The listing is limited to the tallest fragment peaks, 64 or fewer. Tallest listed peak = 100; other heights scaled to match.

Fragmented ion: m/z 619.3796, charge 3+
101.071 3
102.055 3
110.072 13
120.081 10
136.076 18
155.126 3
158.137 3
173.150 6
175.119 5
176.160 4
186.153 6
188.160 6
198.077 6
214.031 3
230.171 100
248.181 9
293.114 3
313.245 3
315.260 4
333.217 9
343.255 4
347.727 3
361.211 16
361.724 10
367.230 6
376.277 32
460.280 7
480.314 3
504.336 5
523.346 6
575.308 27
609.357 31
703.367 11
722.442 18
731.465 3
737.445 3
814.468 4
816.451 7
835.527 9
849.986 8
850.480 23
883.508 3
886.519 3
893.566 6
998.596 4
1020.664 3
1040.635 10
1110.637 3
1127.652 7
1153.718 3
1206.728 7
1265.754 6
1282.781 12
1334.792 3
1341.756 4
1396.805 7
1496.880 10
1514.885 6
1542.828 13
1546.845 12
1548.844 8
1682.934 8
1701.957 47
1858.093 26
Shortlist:
- [TMT6plex]-IGK[TMT6plex]GSFGEVFK[TMT6plex]: 90%
PTMs: a TMT 6/10/11-plex tag on the N-terminus, a TMT 6/10/11-plex tag on K3 and a TMT 6/10/11-plex tag on K11; Calculated monoisotopic mass: 1855.1176 Da; Error: -0.3 ppm; Share of listed intensity explained: 31%; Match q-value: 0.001; Observed mass: 1855.117 Da; Residues whose order the peaks leave open: G2-V9
Labelled peaks:
101.071 3 ?
102.055 3 imm. E
110.072 13 ?
120.081 10 imm. F
136.076 18 ?
155.126 3 ?
158.137 3 ?
173.150 6 ?
175.119 5 ?
176.160 4 ?
186.153 6 ?
188.160 6 ?
198.077 6 ?
214.031 3 ?
230.171 100 whole tag
248.181 9 ?
293.114 3 ?
313.245 3 ?
315.260 4 a1
333.217 9 ?
343.255 4 b1
347.727 3 ?
361.211 16 ?
361.724 10 ?
367.230 6 y4-H2O++
376.277 32 y1
460.280 7 ?
480.314 3 ?
504.336 5 ?
523.346 6 y2
575.308 27 ?
609.357 31 b8-NH3++
703.367 11 ?
722.442 18 ?
731.465 3 ?
737.445 3 ?
814.468 4 ?
816.451 7 ?
835.527 9 ?
849.986 8 ?
850.480 23 ?
883.508 3 ?
886.519 3 ?
893.566 6 ?
998.596 4 ?
1020.664 3 ?
1040.635 10 ?
1110.637 3 ?
1127.652 7 ?
1153.718 3 ?
1206.728 7 ?
1265.754 6 ?
1282.781 12 ?
1334.792 3 ?
1341.756 4 ?
1396.805 7 ?
1496.880 10 y10-NH3
1514.885 6 ?
1542.828 13 ?
1546.845 12 ?
1548.844 8 ?
1682.934 8 ?
1701.957 47 ?
1858.093 26 ?

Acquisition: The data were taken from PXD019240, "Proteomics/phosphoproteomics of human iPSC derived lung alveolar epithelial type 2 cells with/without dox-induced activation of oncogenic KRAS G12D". Organism(s): Homo sapiens. Conditions of this sample: strain: iPSC line with NKX2-1 GFP and SFTPC tdTomato reporters; material: iPSC-derived alveolar epithelial type 2 cells; genotype: doxycycline-inducible KRAS G12D in AAVS1; extract: whole proteome; tmt mix: doxycycline vs vehicle. Peptides were generated by digestion with trypsin. Instrument of acquisition: Q Exactive HF-X. The software merged each recognised isotope cluster into one peak at charge 1.